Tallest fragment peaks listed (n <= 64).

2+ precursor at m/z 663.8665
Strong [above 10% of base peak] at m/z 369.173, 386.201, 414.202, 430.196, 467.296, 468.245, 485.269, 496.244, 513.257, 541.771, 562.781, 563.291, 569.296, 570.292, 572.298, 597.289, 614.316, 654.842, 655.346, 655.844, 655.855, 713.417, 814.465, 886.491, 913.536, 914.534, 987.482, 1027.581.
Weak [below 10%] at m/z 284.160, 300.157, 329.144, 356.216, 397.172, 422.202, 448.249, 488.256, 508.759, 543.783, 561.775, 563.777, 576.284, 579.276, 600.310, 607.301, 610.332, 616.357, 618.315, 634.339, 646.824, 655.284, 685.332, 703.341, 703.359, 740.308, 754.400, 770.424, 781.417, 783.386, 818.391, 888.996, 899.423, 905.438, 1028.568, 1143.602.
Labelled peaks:
616.357,y5
713.417,y6 +P
814.465,y7 +T
913.536,y8 +V
1027.581,y9 +N
300.157,b3 +ALD
414.202,b4 +N
513.257,b5 +V
614.316,b6 +T
563.291,y10-NH3++
397.172,b4-NH3
496.244,b5-NH3
597.289,b6-NH3
386.201,a4
485.269,a5
655.346,precursor-NH3++
329.144,int DNV
430.196,int DNVT
468.245,int PQIE
Interpretation: ALDNVTPQIEVK - fairly high
Modified residues: none; Molecular formula: C58H99N15O20; Calculated mass: 1325.7191 Da; Intensity explained: 48%; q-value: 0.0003; Species: Phocaeicola dorei; Measured neutral mass: 1325.718 Da; Order not fixed by the main ion series: A1-D3, Q8-K12

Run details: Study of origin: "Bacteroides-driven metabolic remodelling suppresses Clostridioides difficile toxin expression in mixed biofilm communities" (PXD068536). Origin (species): Phocaeicola dorei CL02T00C15. The sample: strain: CL02T00C15; medium: SAB+ broth. Digest: trypsin. Recorded on timsTOF Pro.